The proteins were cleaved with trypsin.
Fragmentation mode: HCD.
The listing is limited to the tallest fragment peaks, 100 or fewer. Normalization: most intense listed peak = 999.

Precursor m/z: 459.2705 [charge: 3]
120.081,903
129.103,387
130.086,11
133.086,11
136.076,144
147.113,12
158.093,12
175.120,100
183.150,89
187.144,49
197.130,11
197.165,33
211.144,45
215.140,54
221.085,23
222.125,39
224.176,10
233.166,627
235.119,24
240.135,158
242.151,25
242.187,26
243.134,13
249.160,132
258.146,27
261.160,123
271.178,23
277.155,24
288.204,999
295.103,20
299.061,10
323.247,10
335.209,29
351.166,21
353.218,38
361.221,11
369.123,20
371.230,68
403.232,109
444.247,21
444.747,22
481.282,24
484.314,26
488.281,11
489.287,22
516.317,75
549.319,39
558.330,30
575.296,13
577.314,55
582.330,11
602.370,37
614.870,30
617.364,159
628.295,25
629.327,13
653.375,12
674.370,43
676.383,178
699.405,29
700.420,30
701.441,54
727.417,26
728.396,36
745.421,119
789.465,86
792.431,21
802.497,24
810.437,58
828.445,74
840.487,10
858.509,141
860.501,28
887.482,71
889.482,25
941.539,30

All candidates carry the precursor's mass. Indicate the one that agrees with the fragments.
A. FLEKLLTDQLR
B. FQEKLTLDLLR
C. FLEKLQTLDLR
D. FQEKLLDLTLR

Answer: C, FLEKLQTLDLR. Count of matched b and y ions: 7 for A, 5 for B, 10 for C and 4 for D.

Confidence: 99%
Fragment assignments:
120.081: imm F
158.093: y1-17
175.120: y1
187.144: internal TL-28
197.130: internal TL-18
215.140: internal TL
233.166: a2
240.135: internal EK-18
242.151: internal LQ
242.187: internal KL
243.134: internal LE
258.146: internal EK
261.160: b2
271.178: y2-17
288.204: y2
353.218: internal LEK-18
371.230: internal LEK
403.232: y3
484.314: internal LEKL
516.317: y4
549.319: y9-18^2
558.330: y9^2
614.870: y10^2
617.364: y5
727.417: y6-18
728.396: y6-17
745.421: y6
858.509: y7